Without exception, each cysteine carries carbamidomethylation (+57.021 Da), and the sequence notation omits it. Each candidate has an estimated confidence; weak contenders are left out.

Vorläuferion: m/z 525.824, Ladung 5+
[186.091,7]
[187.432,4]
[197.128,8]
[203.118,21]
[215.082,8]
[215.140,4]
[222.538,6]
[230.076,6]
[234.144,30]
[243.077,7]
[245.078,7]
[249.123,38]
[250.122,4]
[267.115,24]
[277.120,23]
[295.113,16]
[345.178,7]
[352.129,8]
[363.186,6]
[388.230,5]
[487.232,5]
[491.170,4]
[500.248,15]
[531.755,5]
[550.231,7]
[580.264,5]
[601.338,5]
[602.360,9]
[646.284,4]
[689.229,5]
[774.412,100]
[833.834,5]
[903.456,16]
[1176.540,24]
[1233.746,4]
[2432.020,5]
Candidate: M[Oxidation]FGFDEAKDNYDNAYRGDHESK
Match confidence: strong, 90%
Calculated mass: 2624.0874 Da | Share of listed intensity explained: 35% | Bond coverage: 8 of 21
Identified fragments:
- 234.144: y2+
- 267.115: a2+
- 1176.540: y10+
- 295.113: b2+
- 500.248: y4+
- 352.129: b3+
- 550.231: b5-CH4SO+
- 345.178: y3-H2O+
- 363.186: y3+
- 531.755: y9++
- 580.264: y10-NH3++
- 833.834: y14-NH3++
- 487.232: y8-H2O++
- 646.284: y11++

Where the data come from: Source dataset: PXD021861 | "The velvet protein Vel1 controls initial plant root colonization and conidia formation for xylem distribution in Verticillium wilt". This sample is of Verticillium dahliae JR2 origin. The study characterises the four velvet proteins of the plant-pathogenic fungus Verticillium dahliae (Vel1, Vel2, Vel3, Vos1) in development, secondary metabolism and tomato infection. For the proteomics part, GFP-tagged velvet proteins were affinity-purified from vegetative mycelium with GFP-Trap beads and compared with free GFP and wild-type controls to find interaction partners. The sample: strain: JR2; material: mycelium; medium: potato dextrose medium; time: 72 h growth; extract: GFP-Trap affinity pull-down. Proteolysis was carried out with trypsin. Recorded on Q Exactive HF. Charge deconvolution was applied to those fragments whose charge was readable.